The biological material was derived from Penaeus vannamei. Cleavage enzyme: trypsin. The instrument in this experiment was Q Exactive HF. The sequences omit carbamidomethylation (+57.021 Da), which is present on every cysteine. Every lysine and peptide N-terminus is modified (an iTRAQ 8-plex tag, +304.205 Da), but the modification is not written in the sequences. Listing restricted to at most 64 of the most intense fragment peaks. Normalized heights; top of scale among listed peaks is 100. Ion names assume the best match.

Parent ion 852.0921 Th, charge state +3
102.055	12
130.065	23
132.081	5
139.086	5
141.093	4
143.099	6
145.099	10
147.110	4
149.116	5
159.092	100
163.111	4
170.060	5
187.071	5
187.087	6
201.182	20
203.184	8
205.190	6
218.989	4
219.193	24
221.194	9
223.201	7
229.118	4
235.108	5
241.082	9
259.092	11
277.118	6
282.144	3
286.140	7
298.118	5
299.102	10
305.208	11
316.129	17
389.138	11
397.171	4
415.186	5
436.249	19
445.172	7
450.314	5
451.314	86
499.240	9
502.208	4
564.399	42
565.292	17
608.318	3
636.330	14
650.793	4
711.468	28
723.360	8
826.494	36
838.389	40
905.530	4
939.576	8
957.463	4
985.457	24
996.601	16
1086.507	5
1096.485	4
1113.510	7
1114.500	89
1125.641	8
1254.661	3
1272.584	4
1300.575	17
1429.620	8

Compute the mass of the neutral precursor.
2553.254 Da, from (m/z − 1.00728) × 3.

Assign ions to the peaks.
102.055 Imm-E; 159.092 Imm-W; 187.071 internal EG; 229.118 internal LD; 241.082 internal EE-H2O; 259.092 internal EE; 277.118 internal FE; 286.140 internal GLD; 298.118 internal EW-H2O; 316.129 internal EW; 436.249 b1; 445.172 internal EWE; 451.314 y1; 564.399 y2; 565.292 b2; 636.330 b3; 711.468 y3; 723.360 b4; 826.494 y4; 838.389 b5; 939.576 y5; 957.463 a6; 985.457 b6; 996.601 y6; 1086.507 a7; 1096.485 b7-H2O; 1114.500 b7; 1125.641 y7; 1272.584 a8; 1300.575 b8; 1429.620 b9

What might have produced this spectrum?
* MEASDFEWEEGLDFLK | very high

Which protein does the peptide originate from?
Aromatic-L-amino-acid decarboxylase (A0A6H1V5N8), residues 326 to 341; number of other genes with the same peptide: 1.

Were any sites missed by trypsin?
Zero missed sites.

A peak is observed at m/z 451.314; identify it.
The annotation at m/z 451.314 is y1, which stands for the last residue (K), charge 1+.

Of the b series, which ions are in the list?
b1, b2, b3, b4, b5, b6, b7, b8 and b9.